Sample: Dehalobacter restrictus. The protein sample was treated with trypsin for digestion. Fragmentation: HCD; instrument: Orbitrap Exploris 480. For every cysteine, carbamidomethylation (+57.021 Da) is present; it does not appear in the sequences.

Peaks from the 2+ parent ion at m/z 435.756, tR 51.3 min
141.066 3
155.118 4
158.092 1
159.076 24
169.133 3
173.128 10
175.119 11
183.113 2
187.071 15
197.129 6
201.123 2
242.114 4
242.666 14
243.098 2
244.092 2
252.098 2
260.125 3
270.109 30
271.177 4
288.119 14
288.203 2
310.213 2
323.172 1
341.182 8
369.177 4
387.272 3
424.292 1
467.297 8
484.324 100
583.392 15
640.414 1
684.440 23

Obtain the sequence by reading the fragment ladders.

The precursor is at m/z 435.756, its charge is 2+, and its neutral mass is 869.497 Da.

y ladder (C-terminus first), start = water + proton (19.018):
y1 175.119: +156.101 = R
y2 288.203: +113.084 = L/I
y3 387.272: +99.069 = V
y4 484.324: +97.052 = P
y5 583.392: +99.068 = V
y6 684.440: +101.048 = T
MH+ minus the last y ion: 186.06 = a gap that fits W, or A + D, or E + G (order open)

b series, N-terminal residue first, counted from a proton (1.007):
b 187.071: +186.064 = a gap that fits W, or A + D, or E + G (order open)
b 288.119: +101.048 = T

That gives [186.064 Da]TVPVLR; these steps do not settle the rest. Leu and Ile weigh the same, so both are written L.

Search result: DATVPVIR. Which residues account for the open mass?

The gap of 186.064 is DA, calculated 186.064.
The peptide's calculated mass is 869.497 Da.

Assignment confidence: almost certain
Assignments:
* 158.092 = y1-17
* 159.076 = a2
* 169.133 = int VP-28
* 173.128 = int TV-28
* 175.119 = y1
* 183.113 = int TV-18
* 187.071 = b2
* 197.129 = int VP
* 201.123 = int TV
* 242.666 = y4^2
* 260.125 = a3
* 270.109 = b3-18
* 271.177 = y2-17
* 288.119 = b3
* 288.203 = y2
* 310.213 = int PVI
* 369.177 = b4-18
* 387.272 = y3
* 467.297 = y4-17
* 484.324 = y4
* 583.392 = y5
* 684.440 = y6